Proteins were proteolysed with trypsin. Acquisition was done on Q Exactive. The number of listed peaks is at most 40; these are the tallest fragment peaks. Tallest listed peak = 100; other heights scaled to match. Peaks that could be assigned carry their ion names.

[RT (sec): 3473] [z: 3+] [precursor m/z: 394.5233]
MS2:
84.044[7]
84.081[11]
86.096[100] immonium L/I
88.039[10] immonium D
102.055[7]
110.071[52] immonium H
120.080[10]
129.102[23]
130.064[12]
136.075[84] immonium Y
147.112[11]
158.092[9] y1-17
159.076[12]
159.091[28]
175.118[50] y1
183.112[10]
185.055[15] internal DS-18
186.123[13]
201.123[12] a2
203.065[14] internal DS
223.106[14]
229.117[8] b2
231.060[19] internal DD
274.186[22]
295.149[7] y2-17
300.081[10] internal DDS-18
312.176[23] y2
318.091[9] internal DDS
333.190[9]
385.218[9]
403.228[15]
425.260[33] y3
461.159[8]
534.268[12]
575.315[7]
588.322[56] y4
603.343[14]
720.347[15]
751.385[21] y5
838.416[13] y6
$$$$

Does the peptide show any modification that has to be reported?
No, none.

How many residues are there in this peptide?
A total of 9 residues.

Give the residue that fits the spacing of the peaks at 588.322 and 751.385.
The gap comes to 163.063. The residue that fits is tyrosine (Y), residue mass 163.063.

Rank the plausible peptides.
1. LDDSYYLHR (prob. 0.99)

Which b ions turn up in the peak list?
b2.

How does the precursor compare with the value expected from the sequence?
Theory gives m/z 394.5244; the error is then -2.7 ppm.

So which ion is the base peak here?
Peak at m/z 86.096, assigned immonium L/I: the immonium ion of leucine or isoleucine.

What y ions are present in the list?
y1, y2, y3, y4, y5 and y6.